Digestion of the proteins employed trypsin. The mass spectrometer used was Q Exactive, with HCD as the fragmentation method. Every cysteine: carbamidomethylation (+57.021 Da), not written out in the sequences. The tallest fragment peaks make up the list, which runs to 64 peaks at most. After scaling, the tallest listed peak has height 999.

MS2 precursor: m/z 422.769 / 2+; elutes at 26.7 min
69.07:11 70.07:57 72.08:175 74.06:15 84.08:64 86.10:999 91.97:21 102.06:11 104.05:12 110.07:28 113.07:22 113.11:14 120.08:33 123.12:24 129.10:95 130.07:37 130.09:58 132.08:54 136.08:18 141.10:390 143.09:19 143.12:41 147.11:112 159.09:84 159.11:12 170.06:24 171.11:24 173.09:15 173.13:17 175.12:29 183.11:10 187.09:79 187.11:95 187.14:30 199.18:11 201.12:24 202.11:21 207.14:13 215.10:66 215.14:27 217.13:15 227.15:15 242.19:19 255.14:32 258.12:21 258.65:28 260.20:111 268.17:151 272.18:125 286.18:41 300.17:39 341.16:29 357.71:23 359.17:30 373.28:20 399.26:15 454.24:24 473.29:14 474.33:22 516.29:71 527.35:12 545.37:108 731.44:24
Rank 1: LWATILK - 95%
Chemical formula: C42H69N9O9
Matched intensity: 60%
Backbone bonds with an ion: 6 of 6
Protein match: Methylmalonyl-CoA mutase (Dia5BBH33_14380, A0A8D4UV13)
Protein positions: 295-301
Neutral mass: 843.523 Da
Order not shown by the fragments: none
Matched peaks: y1+ (147.11), y2+ (260.20), y3+ (373.28), y4+ (474.33), y5+ (545.37), y6+ (731.44), b2+ (300.17), y1-H2O+ (129.10), y1-NH3+ (130.09), y2-H2O+ (242.19), y5-H2O+ (527.35), y6-NH3++ (357.71), b4-H2O+ (454.24), a2+ (272.18), int AT (173.09), int TI-CO (187.14), int TI (215.14), int WA (258.12), int ATI-H2O (268.17), int ATI (286.18), int WAT-H2O (341.16), int WAT (359.17), int ATIL (399.26), immonium T (74.06), immonium K-NH3 (84.08), immonium L/I (86.10), immonium W (159.09)